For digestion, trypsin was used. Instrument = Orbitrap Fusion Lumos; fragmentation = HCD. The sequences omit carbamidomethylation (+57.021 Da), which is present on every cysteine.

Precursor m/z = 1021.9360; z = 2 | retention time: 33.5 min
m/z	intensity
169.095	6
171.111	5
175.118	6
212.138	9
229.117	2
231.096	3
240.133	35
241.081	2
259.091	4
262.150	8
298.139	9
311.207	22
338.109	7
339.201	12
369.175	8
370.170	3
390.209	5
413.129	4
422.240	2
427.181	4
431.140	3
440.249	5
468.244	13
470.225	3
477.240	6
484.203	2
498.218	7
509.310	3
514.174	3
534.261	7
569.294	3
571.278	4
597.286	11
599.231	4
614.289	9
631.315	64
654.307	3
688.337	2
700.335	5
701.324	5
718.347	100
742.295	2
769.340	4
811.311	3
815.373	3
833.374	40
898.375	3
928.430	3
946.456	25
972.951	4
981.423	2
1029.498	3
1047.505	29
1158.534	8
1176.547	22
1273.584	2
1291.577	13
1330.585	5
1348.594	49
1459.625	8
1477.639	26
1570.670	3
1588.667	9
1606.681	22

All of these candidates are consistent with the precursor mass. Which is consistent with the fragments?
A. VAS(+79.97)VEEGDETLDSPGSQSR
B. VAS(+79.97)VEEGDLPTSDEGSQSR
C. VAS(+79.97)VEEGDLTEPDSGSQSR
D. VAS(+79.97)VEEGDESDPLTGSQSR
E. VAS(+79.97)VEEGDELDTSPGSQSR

Which one? A, VAS(+79.97)VEEGDETLDSPGSQSR. The number of matched b and y ions is 17 for A, 12 for B, 13 for C, 13 for D and 15 for E.

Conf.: very strong, 99%
Fragment annotation:
171.111,b2
175.118,y1
229.117,internal VE
231.096,internal ET
240.133,b3-98
241.081,internal EE-18
259.091,internal EE
262.150,y2
338.109,b3
339.201,b4-98
370.170,internal PGSQ
390.209,y3
431.140,internal EEGD
468.244,b5-98
477.240,y4
534.261,y5
597.286,b6-98
614.289,y6-17
631.315,y6
654.307,b7-98
700.335,y7-18
701.324,y7-17
718.347,y7
769.340,b8-98
833.374,y8
898.375,b9-98
946.456,y9
1029.498,y10-18
1047.505,y10
1158.534,y11-18
1176.547,y11
1291.577,y12
1330.585,y13-18
1348.594,y13
1459.625,y14-18
1477.639,y14
1588.667,y15-18
1606.681,y15